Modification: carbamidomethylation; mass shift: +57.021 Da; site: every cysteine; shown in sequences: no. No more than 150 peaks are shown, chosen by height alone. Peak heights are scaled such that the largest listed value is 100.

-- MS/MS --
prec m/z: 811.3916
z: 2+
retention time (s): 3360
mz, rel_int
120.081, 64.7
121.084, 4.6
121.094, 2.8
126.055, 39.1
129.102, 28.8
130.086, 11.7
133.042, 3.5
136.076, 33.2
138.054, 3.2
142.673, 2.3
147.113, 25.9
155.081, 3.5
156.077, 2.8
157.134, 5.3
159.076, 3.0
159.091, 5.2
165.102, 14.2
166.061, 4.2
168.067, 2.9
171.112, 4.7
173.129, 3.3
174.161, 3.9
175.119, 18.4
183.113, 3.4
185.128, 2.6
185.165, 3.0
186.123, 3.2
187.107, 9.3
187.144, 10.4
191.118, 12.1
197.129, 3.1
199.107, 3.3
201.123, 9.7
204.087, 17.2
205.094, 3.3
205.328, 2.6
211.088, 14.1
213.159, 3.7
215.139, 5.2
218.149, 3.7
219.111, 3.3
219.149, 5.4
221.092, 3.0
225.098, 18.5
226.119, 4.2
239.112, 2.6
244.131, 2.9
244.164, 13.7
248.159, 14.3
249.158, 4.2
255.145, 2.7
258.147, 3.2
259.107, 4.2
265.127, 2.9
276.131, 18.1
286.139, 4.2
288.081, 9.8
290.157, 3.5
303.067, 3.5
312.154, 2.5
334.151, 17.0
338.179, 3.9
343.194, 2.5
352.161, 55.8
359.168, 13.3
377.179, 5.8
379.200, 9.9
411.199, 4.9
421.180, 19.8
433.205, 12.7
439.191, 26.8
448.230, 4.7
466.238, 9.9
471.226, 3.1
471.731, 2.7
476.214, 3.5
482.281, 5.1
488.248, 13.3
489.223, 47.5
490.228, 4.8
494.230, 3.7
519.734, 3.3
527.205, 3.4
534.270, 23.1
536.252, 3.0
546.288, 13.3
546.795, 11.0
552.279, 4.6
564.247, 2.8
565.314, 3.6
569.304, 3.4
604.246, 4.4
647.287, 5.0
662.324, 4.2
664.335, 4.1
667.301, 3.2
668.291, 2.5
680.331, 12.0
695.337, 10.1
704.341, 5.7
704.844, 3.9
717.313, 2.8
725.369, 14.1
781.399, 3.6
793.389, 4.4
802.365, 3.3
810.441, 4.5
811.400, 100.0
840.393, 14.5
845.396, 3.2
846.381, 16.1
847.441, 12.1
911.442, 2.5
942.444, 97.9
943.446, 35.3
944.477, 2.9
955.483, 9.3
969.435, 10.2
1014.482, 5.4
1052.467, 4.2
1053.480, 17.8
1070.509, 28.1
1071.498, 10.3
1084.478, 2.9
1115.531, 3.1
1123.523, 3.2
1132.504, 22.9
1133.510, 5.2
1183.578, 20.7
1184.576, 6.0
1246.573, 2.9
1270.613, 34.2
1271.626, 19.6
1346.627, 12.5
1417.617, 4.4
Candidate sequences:
1. DVHSLQPQLDCGPR: high, 99%
Formula: C67H108N22O23S
Calculated monoisotopic mass: 1620.7678 Da
Error: +0.5 ppm
Share of listed intensity explained: 39%
Bonds covered: 10 of 13
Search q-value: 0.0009
Peptide ends: one end was not made by the enzyme
Residues whose order the peaks leave open: D1-V2, Q8-L9, G12-P13
Assignments: [(175.12, "y1 +R"), (489.22, "y4 +CGP"), (604.25, "y5 +D"), (845.40, "y7 +QL"), (942.44, "y8 +P"), (1070.51, "y9 +Q"), (1183.58, "y10 +L"), (1270.61, "y11 +S"), (704.34, "y12++ +H"), (352.16, "b3 +DVH"), (439.19, "b4 +S"), (552.28, "b5 +L"), (680.33, "b6 +Q"), (647.29, "b11++"), (255.15, "y2-NH3"), (1053.48, "y9-NH3"), (695.34, "y12-H2O++"), (334.15, "b3-H2O"), (421.18, "b4-H2O"), (534.27, "b5-H2O"), (662.32, "b6-H2O"), (1115.53, "b10-H2O"), (667.30, "b12-NH3++"), (187.11, "a2"), (411.20, "a4"), (338.18, "int(HSL)"), (466.24, "int(HSLQ)"), (133.04, "Imm-C(cam)"), (490.23, "y4 M+1"), (704.84, "y12++ M+1"), (943.45, "y8 M+1"), (1184.58, "y10 M+1"), (1271.63, "y11 M+1")]

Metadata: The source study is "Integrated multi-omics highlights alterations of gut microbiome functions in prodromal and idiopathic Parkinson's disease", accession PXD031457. Sample conditions: organism: human gut metagenome; material: feces. The protease used was trypsin. Instrument used: Q Exactive HF.